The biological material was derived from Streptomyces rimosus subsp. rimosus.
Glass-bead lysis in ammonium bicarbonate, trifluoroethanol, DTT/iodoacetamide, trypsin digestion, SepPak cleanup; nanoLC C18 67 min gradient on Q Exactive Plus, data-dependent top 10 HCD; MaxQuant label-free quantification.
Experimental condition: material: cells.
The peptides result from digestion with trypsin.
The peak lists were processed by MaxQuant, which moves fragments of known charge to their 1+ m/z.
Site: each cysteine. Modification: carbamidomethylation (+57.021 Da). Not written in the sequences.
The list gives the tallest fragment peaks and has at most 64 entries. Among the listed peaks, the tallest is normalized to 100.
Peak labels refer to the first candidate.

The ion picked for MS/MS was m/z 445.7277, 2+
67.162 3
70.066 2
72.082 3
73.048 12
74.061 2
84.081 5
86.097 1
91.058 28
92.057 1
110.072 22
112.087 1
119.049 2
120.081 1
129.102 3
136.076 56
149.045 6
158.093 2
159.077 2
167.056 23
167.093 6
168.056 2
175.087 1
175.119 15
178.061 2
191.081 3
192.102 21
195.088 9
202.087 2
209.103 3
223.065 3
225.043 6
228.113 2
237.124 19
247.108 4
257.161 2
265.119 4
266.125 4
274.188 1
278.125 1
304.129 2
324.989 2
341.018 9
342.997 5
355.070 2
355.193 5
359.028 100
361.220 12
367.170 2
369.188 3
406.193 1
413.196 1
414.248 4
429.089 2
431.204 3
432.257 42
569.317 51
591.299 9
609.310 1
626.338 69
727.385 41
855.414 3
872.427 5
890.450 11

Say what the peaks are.
175.119  y1
274.188  y2
361.220  y3
432.257  y4
569.317  y5
626.338  y6
727.385  y7
265.119  b2
158.093  y1-17
257.161  y2-17
414.248  y4-18
609.310  y6-17
355.193  y7-18^2
247.108  b2-18
304.129  b3-18
237.124  a2
890.450  prec
159.077  TG internal
167.093  GH-28 internal
195.088  GH internal
209.103  HA internal
266.125  GHA internal
367.170  TGHA internal
72.082  V immonium
74.061  T immonium
110.072  H immonium
112.087  R-17 immonium
136.076  Y immonium

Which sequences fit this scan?
1. YTGHASVR	99%

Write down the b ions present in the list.
b2.

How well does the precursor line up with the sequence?
Theoretical m/z 445.7276; mass error +0.3 ppm.

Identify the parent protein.
3-mercaptopyruvate sulfurtransferase (sseA, A0ABY3YWZ4), residues 108 to 115.

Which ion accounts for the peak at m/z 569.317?
The signal at m/z 569.317 corresponds to y5, namely the last 5 residues (HASVR), charge 1+.